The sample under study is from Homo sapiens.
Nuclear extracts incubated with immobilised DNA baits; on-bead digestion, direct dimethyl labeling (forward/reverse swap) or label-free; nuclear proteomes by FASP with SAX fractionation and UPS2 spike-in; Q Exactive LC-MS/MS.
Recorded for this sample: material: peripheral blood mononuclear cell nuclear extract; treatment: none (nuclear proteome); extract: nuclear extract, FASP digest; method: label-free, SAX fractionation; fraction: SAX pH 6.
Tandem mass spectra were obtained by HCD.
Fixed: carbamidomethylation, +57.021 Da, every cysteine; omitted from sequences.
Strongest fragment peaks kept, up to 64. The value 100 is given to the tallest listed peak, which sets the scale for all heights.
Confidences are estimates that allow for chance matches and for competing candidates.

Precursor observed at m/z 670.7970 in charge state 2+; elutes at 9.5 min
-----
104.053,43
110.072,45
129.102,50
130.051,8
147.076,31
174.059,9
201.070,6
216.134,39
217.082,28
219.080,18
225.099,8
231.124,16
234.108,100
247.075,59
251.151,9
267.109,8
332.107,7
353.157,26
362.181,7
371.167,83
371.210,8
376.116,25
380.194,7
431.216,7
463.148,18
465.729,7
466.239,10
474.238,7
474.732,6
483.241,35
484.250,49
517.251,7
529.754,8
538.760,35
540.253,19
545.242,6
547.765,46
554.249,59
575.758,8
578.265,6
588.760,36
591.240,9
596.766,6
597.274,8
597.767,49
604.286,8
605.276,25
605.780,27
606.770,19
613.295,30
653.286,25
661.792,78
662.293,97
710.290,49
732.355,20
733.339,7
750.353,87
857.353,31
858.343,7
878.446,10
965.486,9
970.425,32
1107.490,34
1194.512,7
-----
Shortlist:
1) MDESKHEIHSQ (prob. 0.99)
PTMs: none; Elemental formula: C54H85N17O21S; Error: -2.4 ppm; Bond coverage: 10 of 10
Peak annotations: 104.053 Imm-M | 110.072 Imm-H | 130.051 y1-NH3 | 147.076 y1 | 216.134 SK internal | 217.082 y2-NH3 | 219.080 a2 | 225.099 HS internal | 234.108 y2 | 247.075 b2 | 251.151 IH internal | 267.109 HE internal | 332.107 DES internal | 353.157 y3-H2O | 362.181 HEI-H2O internal | 371.167 y3 | 376.116 b3 | 380.194 HEI internal | 431.216 y7-NH3^2 | 463.148 b4 | 466.239 y4-H2O | 474.238 y8-H2O^2 | 474.732 y8-NH3^2 | 483.241 y8^2 | 484.250 y4 | 517.251 HEIH internal | 538.760 y9-H2O^2 | 545.242 b9-H2O^2 | 547.765 y9^2 | 554.249 b9^2 | 588.760 b10-H2O^2 | 591.240 b5 | 596.766 y10-NH3^2 | 597.767 b10^2 | 605.276 y10^2 | 605.780 y10^2 13C | 613.295 y5 | 661.792 prec-H2O^2 | 662.293 prec-NH3^2 | 710.290 b6-H2O | 750.353 y6 | 857.353 b7 | 878.446 y7 | 965.486 y8 | 970.425 b8 | 1107.490 b9 | 1194.512 b10